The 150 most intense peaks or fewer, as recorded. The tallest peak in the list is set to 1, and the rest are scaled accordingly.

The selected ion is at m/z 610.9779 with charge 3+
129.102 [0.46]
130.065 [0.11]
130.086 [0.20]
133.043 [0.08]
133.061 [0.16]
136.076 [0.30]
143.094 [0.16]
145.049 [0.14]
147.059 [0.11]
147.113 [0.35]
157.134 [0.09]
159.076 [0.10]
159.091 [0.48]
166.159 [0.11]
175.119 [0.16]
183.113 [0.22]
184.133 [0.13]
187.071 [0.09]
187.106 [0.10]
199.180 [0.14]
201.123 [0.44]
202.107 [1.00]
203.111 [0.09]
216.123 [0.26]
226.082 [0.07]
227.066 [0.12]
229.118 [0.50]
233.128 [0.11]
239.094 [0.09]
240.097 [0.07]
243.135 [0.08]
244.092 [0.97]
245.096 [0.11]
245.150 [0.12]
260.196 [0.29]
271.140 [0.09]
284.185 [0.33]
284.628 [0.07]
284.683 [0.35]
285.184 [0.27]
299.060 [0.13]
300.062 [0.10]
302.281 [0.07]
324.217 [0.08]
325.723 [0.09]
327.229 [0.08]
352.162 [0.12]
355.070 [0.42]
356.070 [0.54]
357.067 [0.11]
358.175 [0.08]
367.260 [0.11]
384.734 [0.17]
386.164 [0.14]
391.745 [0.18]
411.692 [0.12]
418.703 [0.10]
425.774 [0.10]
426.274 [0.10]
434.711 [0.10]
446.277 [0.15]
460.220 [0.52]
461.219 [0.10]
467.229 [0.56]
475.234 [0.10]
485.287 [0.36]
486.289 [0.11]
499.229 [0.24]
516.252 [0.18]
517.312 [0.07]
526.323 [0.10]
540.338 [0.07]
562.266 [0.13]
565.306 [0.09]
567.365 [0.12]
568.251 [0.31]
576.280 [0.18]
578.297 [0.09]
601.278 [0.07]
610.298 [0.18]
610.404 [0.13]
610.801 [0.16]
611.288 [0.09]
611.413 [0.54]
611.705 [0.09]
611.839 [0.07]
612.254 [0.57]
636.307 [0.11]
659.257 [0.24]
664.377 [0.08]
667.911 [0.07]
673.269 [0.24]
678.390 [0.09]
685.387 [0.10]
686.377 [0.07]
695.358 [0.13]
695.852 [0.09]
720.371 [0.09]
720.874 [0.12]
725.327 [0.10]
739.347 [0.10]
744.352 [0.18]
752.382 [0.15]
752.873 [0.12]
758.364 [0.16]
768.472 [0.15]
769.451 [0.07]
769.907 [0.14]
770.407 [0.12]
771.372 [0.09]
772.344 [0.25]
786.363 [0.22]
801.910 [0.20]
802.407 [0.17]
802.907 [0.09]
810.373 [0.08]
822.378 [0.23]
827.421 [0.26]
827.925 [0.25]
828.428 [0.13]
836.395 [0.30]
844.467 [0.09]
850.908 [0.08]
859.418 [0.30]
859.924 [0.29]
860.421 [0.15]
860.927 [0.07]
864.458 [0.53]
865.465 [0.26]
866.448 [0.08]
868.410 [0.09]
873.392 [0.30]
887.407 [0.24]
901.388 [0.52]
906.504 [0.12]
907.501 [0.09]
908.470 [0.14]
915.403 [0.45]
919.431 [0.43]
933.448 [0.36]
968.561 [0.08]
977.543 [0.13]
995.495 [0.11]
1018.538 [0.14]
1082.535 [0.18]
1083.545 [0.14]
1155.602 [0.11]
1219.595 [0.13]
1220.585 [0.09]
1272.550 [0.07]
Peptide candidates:
  IDVNGLHSSPM[Oxidation]FAWLK | 99%
Calculated mass: 1829.9134 Da | Precursor error: -0.9 ppm | Intensity explained: 25% | Backbone bonds with an ion: 13 of 15 | Organism: Ectocarpus siliculosus | Precursor neutral mass: 1829.912 Da | Residues the ladder does not order: G5-L6, P10-M11
Annotated peaks: y1-H2O 129.102 | y1-NH3 130.086 | y1 147.113 | Imm-W 159.091 | a2 201.123 | b2 229.118 | y2 260.196 | y3 446.277 | y4 517.312 | y5 664.377 | y12²⁺ 695.358 | y13-CH4SO²⁺ 720.371 | y13-CH4SO²⁺+i 720.874 | y13²⁺ 752.382 | y14-CH4SO²⁺ 769.907 | y14-CH4SO²⁺+i 770.407 | b14²⁺ 786.363 | y14²⁺ 801.910 | y14²⁺+i 802.407 | y14²⁺+2i 802.907 | y15-CH4SO²⁺ 827.421 | y15-CH4SO²⁺+i 827.925 | y15-CH4SO²⁺+2i 828.428 | y7-CH4SO 844.467 | y15-NH3²⁺ 850.908 | y15²⁺ 859.418 | y15²⁺+i 859.924 | y15²⁺+2i 860.421 | y15²⁺+3i 860.927 | y7 908.470 | y8 995.495 | y9-CH4SO 1018.538 | y9 1082.535 | y9+i 1083.545 | y10-CH4SO 1155.602 | y10 1219.595

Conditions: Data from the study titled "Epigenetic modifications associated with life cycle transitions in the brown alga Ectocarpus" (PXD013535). Organism of origin: Ectocarpus siliculosus. Sample details: strain: Ec32; material: histones from isolated nuclei; extract: acid-extracted histones, SDS-PAGE gel band, protease digest. The protein sample was treated with trypsin for digestion. MS instrument: Q Exactive HF-X | fragmentation: HCD.